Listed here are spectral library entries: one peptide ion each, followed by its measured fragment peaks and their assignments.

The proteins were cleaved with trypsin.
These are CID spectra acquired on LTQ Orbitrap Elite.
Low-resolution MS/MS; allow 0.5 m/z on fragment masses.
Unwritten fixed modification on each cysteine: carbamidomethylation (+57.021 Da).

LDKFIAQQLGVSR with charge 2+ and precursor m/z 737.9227
262.14 7 y2
339.17 7 b3-H2O
418.22 26 y4
419.17 7 y4 isotope
486.37 14 b4-H2O or y9(2+)
504.32 40 b4
505.37 5 b4 isotope
525.25 11
526.34 7
531.41 20 y5
532.44 6 y5 isotope
550.66 6
551.46 6
557.12 10
580.04 6
589.35 7 a5
599.36 7 b5-H2O
606.52 7
609.71 6
615.78 6
617.33 41 b5
618.34 14 b5 isotope
622.20 6
623.05 6
624.12 46 y11(2+)
624.91 8
628.79 9
636.78 7
637.95 6
650.69 6
651.65 9
659.40 22 y6
660.53 16
661.59 16
663.59 6
676.69 6
680.28 13
681.43 16 y12(2+)
682.22 10
683.35 5
686.63 9
688.48 18 b6
689.61 6 b6 isotope
690.65 12
691.92 17
693.04 10
694.21 6
698.33 18
699.24 18
703.27 7
707.52 6
711.60 6
715.03 10
716.20 11
717.15 6
718.08 6
719.34 19
720.53 20
721.59 10
724.40 8
726.55 10
728.09 29
729.15 47 precursor-H2O(2+)
729.96 6
787.53 31 y7
788.60 12 y7 isotope
789.56 8
797.68 5
801.08 20
816.55 10 b7
829.46 6
834.42 5
841.53 7 y8-NH3
849.16 6
849.93 5
858.43 100 y8
859.47 47 y8 isotope
860.53 14
872.48 6
878.32 9
885.40 8
886.26 7
889.51 7
906.19 11
927.54 7 b8-NH3
944.57 8 b8
945.56 8
971.56 73 y9
972.58 28 y9 isotope
973.62 15
992.55 6
1046.53 7
1047.67 6
1057.72 10 b9
1058.62 10
1115.62 7
1118.62 32 y10
1119.73 19 y10 isotope
1213.80 13 b11
1214.78 7 b11 isotope
Posterior probability: 99%